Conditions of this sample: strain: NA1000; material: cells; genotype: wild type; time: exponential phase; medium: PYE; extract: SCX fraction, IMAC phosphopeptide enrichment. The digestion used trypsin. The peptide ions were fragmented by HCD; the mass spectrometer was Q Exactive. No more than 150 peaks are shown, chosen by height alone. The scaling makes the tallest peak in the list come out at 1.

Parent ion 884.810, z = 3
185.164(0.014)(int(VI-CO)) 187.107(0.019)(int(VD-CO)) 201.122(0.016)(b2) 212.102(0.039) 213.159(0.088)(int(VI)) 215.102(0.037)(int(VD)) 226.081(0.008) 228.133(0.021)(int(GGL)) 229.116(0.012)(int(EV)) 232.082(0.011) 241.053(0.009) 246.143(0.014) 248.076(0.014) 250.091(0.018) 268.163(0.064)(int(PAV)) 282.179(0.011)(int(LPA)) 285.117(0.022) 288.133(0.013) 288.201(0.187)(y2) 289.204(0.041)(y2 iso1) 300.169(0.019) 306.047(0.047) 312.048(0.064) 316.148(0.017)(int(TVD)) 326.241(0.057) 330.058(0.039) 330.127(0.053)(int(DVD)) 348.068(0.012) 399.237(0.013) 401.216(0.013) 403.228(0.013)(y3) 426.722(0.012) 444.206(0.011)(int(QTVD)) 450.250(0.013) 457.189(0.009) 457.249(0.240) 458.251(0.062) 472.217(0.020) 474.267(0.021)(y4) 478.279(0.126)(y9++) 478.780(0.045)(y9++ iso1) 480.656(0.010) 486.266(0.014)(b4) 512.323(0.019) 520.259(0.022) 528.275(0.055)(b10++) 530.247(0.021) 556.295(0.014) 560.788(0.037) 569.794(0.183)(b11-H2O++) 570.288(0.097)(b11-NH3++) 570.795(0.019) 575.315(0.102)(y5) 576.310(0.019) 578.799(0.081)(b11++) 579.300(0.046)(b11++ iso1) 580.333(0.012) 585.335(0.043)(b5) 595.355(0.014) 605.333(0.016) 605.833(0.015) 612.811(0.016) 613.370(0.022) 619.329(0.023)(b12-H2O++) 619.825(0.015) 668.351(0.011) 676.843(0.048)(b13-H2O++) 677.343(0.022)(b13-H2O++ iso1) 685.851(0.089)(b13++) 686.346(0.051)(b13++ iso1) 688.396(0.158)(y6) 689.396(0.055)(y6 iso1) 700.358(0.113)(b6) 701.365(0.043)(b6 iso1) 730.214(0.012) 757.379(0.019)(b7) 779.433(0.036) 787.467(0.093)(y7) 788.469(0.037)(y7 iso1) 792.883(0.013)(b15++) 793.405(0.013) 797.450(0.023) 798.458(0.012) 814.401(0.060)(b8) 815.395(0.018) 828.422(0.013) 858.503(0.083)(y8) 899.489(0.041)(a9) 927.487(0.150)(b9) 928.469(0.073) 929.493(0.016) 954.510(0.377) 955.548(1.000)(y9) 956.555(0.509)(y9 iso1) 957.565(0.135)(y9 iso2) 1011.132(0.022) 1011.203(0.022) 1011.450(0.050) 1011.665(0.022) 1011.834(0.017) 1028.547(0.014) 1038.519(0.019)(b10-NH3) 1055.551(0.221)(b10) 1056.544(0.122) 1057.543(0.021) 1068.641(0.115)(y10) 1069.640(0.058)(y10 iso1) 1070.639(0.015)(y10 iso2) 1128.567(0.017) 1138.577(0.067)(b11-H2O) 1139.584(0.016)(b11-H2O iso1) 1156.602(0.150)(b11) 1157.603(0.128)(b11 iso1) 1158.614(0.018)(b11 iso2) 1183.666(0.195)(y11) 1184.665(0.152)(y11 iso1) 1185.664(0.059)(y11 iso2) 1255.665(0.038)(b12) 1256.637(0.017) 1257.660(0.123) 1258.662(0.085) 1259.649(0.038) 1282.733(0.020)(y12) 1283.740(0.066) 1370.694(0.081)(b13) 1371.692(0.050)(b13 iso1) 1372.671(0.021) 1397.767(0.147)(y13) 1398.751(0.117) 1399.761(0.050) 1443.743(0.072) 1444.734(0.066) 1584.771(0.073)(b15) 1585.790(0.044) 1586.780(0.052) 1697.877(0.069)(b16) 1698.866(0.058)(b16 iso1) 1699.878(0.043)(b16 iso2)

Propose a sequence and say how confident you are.
VTREVDGGLQTVDVDLPAVITADLR [secure]

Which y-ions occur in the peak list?
y2, y3, y4, y5, y6, y7, y8, y9, y10, y11, y12 and y13.

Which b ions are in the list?
b2, b4, b5, b6, b7, b8, b9, b10, b11, b12, b13, b15 and b16.

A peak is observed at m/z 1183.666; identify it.
It is y11 at m/z 1183.666: the last 11 residues (DLPAVITADLR), charge 1+.